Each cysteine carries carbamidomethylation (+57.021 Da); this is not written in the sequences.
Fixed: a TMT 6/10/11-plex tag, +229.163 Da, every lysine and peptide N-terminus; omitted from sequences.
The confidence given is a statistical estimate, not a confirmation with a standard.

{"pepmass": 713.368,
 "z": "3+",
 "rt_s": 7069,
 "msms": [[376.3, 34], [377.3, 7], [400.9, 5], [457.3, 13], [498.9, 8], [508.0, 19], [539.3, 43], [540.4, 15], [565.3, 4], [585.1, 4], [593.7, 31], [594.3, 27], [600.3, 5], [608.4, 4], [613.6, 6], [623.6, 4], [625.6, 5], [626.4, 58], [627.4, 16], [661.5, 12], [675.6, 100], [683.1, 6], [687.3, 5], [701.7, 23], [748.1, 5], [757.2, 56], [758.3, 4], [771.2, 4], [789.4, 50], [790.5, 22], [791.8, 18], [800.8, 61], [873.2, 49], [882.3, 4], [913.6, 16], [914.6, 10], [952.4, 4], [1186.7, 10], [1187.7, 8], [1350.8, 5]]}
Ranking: {"APECLLTDGYYSYK": "high, 99%"}
PTMs: only the fixed ones | Monoisotopic mass: 2137.0807 Da | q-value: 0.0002 | From protein: MAPK/MAK/MRK overlapping kinase (PAPYR_1548, A0ABQ8UVT8) | Location: 169-182 | Species: Paratrimastix pyriformis | Stretches of unproven order: A1-C4
Fragment assignments: y(1) 376.3, y(2) 539.3, y(3) 626.4, y(4) 789.4, y(5) 952.4, y(8)^2 613.6, b(4) 687.3, b(6) 913.6, b(6)^2 457.3, b(7)^2 508.0, b(8)^2 565.3, b(9) 1186.7, b(9)^2 593.7, b(10)^2 675.6, b(11)^2 757.2, b(12)^2 800.8, y(3)-18 608.4, b(7)-18^2 498.9, b(11)-18^2 748.1, b(13)-18^2 873.2, b(12)-18^2 or b(12)-17^2 791.8, y(1) iso1 377.3, y(2) iso1 540.4, y(3) iso1 627.4, y(4) iso1 790.5, b(6) iso1 914.6, b(9) iso1 1187.7

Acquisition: In terms of species, the sample is from Paratrimastix pyriformis. Sample conditions: material: cells; tmt channels: differential centrifugation subcellular fractions (LOPIT). Enzyme used for proteolysis: trypsin. Fragmentation: CID; instrument: Orbitrap Fusion. Fragments were measured at unit resolution, so match them within 0.5 m/z.